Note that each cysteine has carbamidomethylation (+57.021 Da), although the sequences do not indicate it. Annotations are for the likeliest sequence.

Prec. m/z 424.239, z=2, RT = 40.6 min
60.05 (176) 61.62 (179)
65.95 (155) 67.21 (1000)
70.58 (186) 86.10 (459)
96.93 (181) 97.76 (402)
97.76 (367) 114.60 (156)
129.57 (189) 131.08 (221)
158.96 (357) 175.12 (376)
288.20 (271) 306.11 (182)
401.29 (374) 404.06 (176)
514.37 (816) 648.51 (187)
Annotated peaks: 86.10 -> imm(L/I), 175.12 -> y1, 288.20 -> y2, 306.11 -> a3, 401.29 -> y3, 514.37 -> y4
Proposed sequence: M[Oxidation]ADILLR (0.98)
Modifications: oxidation on M1
Explained intensity: 39%
Cleavages seen: 4 of 6
Measured neutral mass: 846.463 Da
Residues whose order the peaks leave open: M1-D3

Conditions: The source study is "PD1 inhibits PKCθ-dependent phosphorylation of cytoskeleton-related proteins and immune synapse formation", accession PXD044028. The sample analysed here came from Homo sapiens. Conditions of this sample: material: primary CD4 T cells; extract: anti-PKCθ immunoprecipitation. Proteolysis: trypsin.